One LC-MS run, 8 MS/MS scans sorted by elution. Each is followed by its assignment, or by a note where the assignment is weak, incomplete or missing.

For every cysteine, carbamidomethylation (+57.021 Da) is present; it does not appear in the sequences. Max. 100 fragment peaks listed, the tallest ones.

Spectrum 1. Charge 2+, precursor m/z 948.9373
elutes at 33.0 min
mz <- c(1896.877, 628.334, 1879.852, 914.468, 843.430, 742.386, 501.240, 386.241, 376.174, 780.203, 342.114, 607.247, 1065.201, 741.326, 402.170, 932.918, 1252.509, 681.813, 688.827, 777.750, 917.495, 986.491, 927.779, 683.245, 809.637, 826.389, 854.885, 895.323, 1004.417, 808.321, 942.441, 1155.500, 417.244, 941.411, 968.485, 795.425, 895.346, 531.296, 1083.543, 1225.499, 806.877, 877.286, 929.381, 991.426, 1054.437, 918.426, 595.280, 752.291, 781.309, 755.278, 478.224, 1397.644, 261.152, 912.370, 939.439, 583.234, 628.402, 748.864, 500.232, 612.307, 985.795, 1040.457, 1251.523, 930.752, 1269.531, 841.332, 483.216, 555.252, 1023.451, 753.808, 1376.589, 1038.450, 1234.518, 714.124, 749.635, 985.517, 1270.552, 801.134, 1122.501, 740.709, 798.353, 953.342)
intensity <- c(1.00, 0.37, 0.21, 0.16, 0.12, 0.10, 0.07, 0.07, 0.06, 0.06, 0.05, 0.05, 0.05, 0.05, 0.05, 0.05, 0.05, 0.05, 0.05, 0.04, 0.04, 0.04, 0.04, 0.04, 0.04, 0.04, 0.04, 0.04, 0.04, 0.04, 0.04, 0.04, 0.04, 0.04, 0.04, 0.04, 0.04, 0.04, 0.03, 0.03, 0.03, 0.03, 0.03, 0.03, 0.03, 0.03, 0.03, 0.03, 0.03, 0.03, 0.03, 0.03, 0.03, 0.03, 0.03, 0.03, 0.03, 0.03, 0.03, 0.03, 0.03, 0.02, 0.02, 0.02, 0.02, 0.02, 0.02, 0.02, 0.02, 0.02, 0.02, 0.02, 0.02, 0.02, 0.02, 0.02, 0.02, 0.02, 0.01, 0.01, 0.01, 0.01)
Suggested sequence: DGLDVNSN(-17.03)NAATNPNGVNK (30%); else DGLDVN(-17.03)SNNAATNPNGVNK (25%); else DGLDVNSNN(-17.03)AATNPNGVNK (15%)
Assigned peaks under the best match:
m/z 261.152: y2
m/z 417.244: y4
m/z 500.232: b5
m/z 531.296: y5
m/z 628.334: y6
m/z 742.386: y7
m/z 748.864: y15++
m/z 781.309: b8-NH3
m/z 826.389: y8-NH3
m/z 843.430: y8
m/z 895.346: b9-NH3
m/z 912.370: b9
m/z 914.468: y9
m/z 968.485: y10-NH3
m/z 985.517: y10
m/z 1054.437: b11
m/z 1155.500: b12
m/z 1251.523: b13-H2O
m/z 1252.509: b13-NH3
m/z 1269.531: b13
m/z 1397.644: y14
m/z 1896.877: p

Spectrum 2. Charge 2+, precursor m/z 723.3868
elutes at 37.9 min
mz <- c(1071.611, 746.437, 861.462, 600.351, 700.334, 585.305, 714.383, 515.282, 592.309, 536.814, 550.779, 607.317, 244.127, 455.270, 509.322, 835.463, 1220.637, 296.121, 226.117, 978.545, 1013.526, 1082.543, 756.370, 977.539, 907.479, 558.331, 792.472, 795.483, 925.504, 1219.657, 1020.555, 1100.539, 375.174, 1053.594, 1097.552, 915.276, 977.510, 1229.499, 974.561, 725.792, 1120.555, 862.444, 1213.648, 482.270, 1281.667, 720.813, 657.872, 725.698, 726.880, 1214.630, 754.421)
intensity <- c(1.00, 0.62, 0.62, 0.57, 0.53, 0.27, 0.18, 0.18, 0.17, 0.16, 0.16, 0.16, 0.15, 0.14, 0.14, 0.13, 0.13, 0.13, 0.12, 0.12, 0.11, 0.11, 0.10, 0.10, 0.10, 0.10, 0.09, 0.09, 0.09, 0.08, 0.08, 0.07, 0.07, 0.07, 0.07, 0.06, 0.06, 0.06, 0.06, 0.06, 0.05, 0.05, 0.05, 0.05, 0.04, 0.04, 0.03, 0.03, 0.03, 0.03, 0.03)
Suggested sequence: MDKPIN(+0.98)GITQISK (99%)
Bonds covered: 6 of 12 | Taxon: Flavobacterium johnsoniae
Assigned peaks:
m/z 244.127: int(DK)
m/z 375.174: b3
m/z 558.331: y5-H2O
m/z 585.305: b5
m/z 600.351: y11++
m/z 657.872: y12++
m/z 700.334: b6
m/z 714.383: p-H2O++
m/z 746.437: y7
m/z 861.462: y8
m/z 974.561: y9
m/z 1053.594: y10-H2O
m/z 1071.611: y10
m/z 1281.667: b12-H2O

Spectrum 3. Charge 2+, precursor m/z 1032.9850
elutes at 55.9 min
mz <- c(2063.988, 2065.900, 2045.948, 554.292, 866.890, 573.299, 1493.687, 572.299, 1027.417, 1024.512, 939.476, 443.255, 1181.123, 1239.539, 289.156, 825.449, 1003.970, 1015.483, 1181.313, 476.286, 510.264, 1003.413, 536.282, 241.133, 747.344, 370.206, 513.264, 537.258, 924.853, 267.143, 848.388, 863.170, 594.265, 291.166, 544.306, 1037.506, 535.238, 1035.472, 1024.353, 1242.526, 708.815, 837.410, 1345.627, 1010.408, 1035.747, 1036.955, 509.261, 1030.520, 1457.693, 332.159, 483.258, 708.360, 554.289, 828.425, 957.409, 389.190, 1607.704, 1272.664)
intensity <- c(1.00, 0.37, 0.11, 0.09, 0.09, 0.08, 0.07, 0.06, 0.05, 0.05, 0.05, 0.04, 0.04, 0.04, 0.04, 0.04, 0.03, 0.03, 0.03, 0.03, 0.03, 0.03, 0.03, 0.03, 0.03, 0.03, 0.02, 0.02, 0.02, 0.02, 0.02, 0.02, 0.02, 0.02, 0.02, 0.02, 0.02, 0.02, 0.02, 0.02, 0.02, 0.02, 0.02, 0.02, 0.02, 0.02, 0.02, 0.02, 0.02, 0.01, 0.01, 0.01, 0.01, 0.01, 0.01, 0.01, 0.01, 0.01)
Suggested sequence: ALQGTTPGVNVSFNSGN(+0.98)MNR (35%); else ALQGTTPGVNVSFN(+0.98)SGNMNR (15%); else ALQGTTPGVNVSFNSGNMNR(+0.98) (10%); else ALQGTTPGVNVSFNSGNMN(+0.98)R (5%)
Assigned peaks under the best match:
m/z 289.156: y2
m/z 370.206: b4
m/z 535.238: y4
m/z 544.306: a6
m/z 554.292: b6-H2O
m/z 572.299: b6
m/z 708.360: b8-H2O
m/z 747.344: y14++
m/z 825.449: b9
m/z 848.388: y16++
m/z 939.476: b10
m/z 1010.408: y9-NH3
m/z 1027.417: y9
m/z 1272.664: b13
m/z 1493.687: y14

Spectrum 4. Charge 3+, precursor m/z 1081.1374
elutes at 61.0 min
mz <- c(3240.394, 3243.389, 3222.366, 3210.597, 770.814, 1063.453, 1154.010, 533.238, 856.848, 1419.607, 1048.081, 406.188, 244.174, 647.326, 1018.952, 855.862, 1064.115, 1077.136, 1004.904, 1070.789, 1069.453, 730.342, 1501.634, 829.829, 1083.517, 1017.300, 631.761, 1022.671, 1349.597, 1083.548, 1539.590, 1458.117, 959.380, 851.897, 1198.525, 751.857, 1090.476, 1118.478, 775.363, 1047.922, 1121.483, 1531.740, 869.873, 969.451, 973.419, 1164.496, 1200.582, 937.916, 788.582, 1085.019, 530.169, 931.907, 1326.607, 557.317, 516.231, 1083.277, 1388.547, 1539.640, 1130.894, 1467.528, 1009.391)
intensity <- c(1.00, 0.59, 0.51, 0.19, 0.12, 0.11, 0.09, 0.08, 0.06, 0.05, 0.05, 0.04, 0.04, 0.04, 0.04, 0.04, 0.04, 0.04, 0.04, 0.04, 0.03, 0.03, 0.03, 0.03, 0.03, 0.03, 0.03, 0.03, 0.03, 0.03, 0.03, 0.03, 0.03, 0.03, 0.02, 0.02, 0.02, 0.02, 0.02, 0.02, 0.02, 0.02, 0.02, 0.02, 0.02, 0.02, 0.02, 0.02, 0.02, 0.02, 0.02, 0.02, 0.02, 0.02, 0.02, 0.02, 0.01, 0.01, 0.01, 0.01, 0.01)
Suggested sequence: VLNMVHQM(+15.99)DLEGFGN(+0.98)CTNTGACEIECPK (50%); else VLNMVHQM(+15.99)DLEGFGNCTNTGACEIECPK isolated at M+1 (15%); else VLNMVHQ(+0.98)M(+15.99)DLEGFGNCTNTGACEIECPK (10%); else VLNM(+15.99)VHQMDLEGFGN(+0.98)CTNTGACEIECPK (5%)
Assigned peaks under the best match:
m/z 533.238: y4
m/z 557.317: b5
m/z 775.363: y6
m/z 851.897: b15++
m/z 931.907: b16++
m/z 969.451: b8
m/z 973.419: b17-H2O++
m/z 1063.453: y9
m/z 1118.478: b20++
m/z 1154.010: b21++
m/z 1164.496: y10
m/z 1326.607: b11
m/z 1419.607: b25++
m/z 1458.117: y25++
m/z 1539.640: y13

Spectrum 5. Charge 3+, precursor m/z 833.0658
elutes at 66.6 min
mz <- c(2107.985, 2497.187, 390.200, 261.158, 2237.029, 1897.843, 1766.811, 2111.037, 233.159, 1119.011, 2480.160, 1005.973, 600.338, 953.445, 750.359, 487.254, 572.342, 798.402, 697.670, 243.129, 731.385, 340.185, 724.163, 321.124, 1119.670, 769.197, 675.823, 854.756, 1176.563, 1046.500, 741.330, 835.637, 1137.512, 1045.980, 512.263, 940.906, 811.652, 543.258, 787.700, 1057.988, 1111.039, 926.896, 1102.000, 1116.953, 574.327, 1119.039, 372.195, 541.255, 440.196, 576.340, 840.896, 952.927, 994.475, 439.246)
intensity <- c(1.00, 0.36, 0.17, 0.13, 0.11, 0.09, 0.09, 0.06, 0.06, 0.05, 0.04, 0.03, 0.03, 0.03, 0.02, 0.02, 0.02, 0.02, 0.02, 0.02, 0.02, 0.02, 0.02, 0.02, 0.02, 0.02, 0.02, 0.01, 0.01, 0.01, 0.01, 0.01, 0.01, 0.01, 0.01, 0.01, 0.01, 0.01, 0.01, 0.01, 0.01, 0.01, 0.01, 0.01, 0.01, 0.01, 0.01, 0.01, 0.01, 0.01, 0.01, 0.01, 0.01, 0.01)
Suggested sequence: FLEPIMSNSETIHQFGNNAYGK (90%)
Bonds covered: 6 of 21
Assigned peaks:
m/z 261.158: b2
m/z 340.185: int(LEP)
m/z 372.195: b3-H2O
m/z 390.200: b3
m/z 487.254: b4
m/z 543.258: int(PIMSN)
m/z 572.342: a5
m/z 600.338: b5
m/z 731.385: b6
m/z 750.359: b13++
m/z 940.906: y17-NH3++
m/z 1005.973: y18++
m/z 1045.980: y19-NH3++
m/z 1119.011: y20++
m/z 1766.811: y16
m/z 1897.843: y17
m/z 2107.985: y19
m/z 2237.029: y20
m/z 2497.187: p

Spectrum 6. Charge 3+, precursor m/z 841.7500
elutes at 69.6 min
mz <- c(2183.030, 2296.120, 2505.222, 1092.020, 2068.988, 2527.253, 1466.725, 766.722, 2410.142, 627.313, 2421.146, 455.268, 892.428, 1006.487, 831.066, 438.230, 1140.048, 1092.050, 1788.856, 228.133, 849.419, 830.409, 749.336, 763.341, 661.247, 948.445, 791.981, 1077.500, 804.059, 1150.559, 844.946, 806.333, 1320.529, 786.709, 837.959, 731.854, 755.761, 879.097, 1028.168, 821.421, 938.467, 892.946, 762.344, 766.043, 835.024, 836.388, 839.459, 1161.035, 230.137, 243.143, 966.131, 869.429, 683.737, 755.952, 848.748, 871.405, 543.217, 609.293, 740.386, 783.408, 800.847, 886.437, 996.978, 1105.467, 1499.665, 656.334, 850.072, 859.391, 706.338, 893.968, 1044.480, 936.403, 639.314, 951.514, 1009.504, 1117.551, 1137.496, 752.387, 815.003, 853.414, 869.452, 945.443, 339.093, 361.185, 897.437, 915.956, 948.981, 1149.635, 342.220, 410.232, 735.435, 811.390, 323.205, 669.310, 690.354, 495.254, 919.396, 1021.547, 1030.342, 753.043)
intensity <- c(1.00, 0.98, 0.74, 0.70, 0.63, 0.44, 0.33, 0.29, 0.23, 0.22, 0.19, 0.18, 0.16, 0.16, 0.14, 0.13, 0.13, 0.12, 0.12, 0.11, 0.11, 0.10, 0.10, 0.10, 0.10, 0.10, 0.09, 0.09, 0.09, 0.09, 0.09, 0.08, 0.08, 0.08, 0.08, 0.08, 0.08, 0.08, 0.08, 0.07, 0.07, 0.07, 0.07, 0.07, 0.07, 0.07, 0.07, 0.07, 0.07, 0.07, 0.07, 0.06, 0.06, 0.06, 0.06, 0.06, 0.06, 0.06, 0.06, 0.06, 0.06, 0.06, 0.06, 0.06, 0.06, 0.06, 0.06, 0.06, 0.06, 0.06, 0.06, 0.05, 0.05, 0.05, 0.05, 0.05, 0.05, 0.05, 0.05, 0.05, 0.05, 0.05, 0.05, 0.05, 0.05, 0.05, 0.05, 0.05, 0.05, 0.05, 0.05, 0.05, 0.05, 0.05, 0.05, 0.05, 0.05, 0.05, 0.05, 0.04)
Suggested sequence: LNLNGDISMVSENKLNSYGIADR (99%)
Bonds covered: 13 of 22
Assigned peaks:
m/z 228.133: b2
m/z 243.143: int(NK)
m/z 323.205: b3-H2O
m/z 361.185: y3
m/z 438.230: b4-NH3
m/z 455.268: b4
m/z 495.254: b5-NH3
m/z 609.293: b6-H2O
m/z 627.313: b6
m/z 690.354: y12++
m/z 740.386: b7
m/z 766.043: y21+++
m/z 783.408: y14++
m/z 804.059: y22+++
m/z 892.428: y16++
m/z 948.981: y17++
m/z 996.978: b18++
m/z 1006.487: y18++
m/z 1092.020: y20++
m/z 1117.551: b21++
m/z 1140.048: y21-NH3++
m/z 1466.725: y13
m/z 2068.988: y19
m/z 2183.030: y20
m/z 2296.120: y21
m/z 2410.142: y22

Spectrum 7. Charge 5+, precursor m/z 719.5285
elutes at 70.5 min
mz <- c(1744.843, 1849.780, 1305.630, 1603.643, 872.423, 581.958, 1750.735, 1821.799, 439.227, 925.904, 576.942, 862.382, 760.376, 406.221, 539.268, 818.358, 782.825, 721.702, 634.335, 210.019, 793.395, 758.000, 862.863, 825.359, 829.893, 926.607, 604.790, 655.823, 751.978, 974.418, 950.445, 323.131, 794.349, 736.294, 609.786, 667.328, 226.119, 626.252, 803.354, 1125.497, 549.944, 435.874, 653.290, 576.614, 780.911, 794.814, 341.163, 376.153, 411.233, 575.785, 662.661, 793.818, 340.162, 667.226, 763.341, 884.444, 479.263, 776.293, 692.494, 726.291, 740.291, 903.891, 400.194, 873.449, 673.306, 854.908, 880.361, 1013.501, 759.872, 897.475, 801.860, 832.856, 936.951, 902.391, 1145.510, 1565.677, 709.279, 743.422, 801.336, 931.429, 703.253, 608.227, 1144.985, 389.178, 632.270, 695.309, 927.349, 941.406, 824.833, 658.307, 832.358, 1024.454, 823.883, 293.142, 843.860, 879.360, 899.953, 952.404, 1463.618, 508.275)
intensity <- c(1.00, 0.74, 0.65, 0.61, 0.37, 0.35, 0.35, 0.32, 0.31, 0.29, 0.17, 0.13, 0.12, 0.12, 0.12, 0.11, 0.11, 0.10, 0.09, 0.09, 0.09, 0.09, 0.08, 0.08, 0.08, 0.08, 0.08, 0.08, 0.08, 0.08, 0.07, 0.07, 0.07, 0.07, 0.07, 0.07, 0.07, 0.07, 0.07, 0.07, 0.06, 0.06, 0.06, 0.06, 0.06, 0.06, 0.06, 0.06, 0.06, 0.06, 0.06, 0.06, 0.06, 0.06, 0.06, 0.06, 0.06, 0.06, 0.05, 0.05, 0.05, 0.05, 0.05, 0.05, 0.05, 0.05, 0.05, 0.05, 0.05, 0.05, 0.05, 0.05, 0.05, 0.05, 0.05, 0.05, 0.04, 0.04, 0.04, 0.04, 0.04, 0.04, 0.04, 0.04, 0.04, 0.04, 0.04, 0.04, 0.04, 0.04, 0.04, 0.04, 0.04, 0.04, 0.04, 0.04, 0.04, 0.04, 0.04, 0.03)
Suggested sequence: WPYDYSN(+0.98)PNHDVDFVPQNVPMKEGEEVLHH (50%); else WPYDYSNPNHDVDFVPQNVPMKEGEEVLHH isolated at M+1 (10%); else WPYDYSNPN(+0.98)HDVDFVPQNVPMKEGEEVLHH (5%)
Assigned peaks under the best match:
m/z 340.162: int(PQN)
m/z 376.153: int(PYD)
m/z 406.221: y3
m/z 435.874: y11+++
m/z 439.227: int(VPQN)
m/z 479.263: int(EVLH)
m/z 539.268: y9++
m/z 581.958: y15+++
m/z 604.790: y10++
m/z 634.335: y5
m/z 736.294: b12-H2O++
m/z 759.872: y13++
m/z 793.818: b13-H2O++
m/z 872.423: y15++
m/z 925.904: b15++
m/z 927.349: b7
m/z 931.429: y8-H2O
m/z 974.418: b16++
m/z 1144.985: b19++
m/z 1305.630: y11
m/z 1565.677: y27-NH3++

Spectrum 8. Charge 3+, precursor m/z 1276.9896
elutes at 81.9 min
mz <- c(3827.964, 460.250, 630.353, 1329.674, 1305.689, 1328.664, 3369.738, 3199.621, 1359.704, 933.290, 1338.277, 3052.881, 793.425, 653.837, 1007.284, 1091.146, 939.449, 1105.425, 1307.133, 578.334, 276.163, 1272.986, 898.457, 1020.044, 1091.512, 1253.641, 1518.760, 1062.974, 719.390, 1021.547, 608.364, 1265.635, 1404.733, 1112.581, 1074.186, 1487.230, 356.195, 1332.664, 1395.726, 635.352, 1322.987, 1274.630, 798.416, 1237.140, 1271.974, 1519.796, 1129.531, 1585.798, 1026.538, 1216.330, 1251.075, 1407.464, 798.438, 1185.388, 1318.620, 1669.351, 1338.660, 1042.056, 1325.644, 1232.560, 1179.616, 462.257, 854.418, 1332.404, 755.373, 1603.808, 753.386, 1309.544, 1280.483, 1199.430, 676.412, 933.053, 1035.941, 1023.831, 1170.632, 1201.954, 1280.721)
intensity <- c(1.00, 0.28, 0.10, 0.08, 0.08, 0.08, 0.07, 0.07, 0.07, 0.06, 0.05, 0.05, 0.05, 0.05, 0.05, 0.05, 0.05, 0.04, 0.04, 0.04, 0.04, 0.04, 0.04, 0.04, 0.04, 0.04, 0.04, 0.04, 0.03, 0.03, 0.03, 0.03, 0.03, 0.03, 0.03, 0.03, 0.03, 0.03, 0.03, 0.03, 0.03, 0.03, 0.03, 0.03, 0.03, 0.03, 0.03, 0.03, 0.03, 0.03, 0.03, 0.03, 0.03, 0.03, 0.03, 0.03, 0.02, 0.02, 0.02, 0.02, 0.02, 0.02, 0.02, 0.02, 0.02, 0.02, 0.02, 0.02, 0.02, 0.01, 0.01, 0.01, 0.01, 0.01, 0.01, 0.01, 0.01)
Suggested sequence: NLFFIYKDAPFDPNIALSTGQ(+0.98)GLQGVDIYGLPSTR (65%); else NLFFIYKDAPFDPN(+0.98)IALSTGQGLQGVDIYGLPSTR (5%)
Assigned peaks under the best match:
m/z 276.163: y2
m/z 356.195: int(GLQG)
m/z 460.250: y4
m/z 630.353: y6
m/z 635.352: b5
m/z 793.425: y7
m/z 798.416: b6
m/z 898.457: b15++
m/z 1021.547: y9
m/z 1112.581: b9
m/z 1170.632: y23-H2O++
m/z 1179.616: y23++
m/z 1237.140: y24++
m/z 1253.641: b23-H2O++
m/z 1305.689: y12
m/z 1395.726: b26-H2O++
m/z 1404.733: b26++
m/z 1518.760: b28++
m/z 3199.621: b29
m/z 3369.738: b31

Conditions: Species of origin: Flavobacterium johnsoniae. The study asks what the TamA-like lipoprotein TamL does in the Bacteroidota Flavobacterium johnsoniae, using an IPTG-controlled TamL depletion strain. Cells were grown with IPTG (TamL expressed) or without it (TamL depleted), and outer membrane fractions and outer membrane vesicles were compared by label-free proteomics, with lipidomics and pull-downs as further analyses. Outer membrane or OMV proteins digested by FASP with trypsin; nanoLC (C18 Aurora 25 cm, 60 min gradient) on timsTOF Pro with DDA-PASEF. Sample conditions: medium: CYE medium. The proteins had been digested by trypsin. The instrument used was timsTOF Pro.